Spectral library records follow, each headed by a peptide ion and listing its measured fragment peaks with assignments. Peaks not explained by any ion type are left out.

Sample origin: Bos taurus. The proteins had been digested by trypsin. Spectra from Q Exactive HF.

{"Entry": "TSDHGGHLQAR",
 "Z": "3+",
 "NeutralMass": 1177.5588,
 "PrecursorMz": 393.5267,
 "masses": [84.045, 86.097, 88.040, 101.071, 110.071, 112.087, 158.092, 161.092, 171.076, 175.119, 189.087, 200.103, 225.100, 246.156, 252.109, 253.093, 292.491, 312.682, 330.834, 346.640, 357.186, 359.844, 369.704, 374.214, 387.523, 438.232, 486.745, 487.300, 495.747, 530.258, 530.753, 539.263, 624.353, 681.378, 692.273, 738.401],
 "heights": [35, 76, 10, 19, 100, 10, 12, 50, 18, 61, 48, 10, 15, 28, 11, 38, 37, 12, 30, 14, 13, 40, 48, 73, 24, 94, 14, 67, 42, 22, 12, 58, 12, 18, 12, 65],
 "assignment": ["Q-NH3 immonium", "L/I immonium", "D immonium", "Q immonium", "H immonium", "R-NH3 immonium", "y1-NH3", "a2", "b2-H2O", "y1", "b2", "int QA", "int DH-CO", "y2", "int HGG", "int DH", "y8^3+", "y5^2+", "y9^3+", "b7^2+", "y3-NH3", "y10^3+", "y7^2+", "y3", "precursor-H2O^3+", "y8^2+", "y9-H2O^2+", "y4", "y9^2+", "y10-H2O^2+", "y10-NH3^2+", "y10^2+", "y5", "y6", "b7", "y7"]}
Estimated confidence: firm, 99%

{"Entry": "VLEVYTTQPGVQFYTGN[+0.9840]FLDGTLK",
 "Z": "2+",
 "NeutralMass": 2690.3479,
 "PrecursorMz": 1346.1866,
 "masses": [185.165, 213.159, 263.140, 265.116, 342.202, 418.265, 441.267, 505.264, 533.292, 604.334, 687.376, 788.403, 793.435, 879.432, 879.936, 934.488, 1066.521, 1229.598, 1376.668, 1504.707, 1739.835, 1757.877, 1868.887],
 "heights": [10, 15, 7, 8, 53, 10, 17, 8, 9, 15, 11, 7, 19, 9, 10, 8, 14, 17, 14, 9, 10, 100, 11],
 "assignment": ["a2", "b2", "int VY", "int YT", "b3", "y4", "b4", "int LEVY", "y5", "b5", "b6-H2O", "b7-H2O", "y7", "y16^2+", "y16^2+ isotope", "b8", "y10", "y11", "y12", "y13", "y16-H2O", "y16", "y17-NH3"]}
Estimated confidence: good, 95%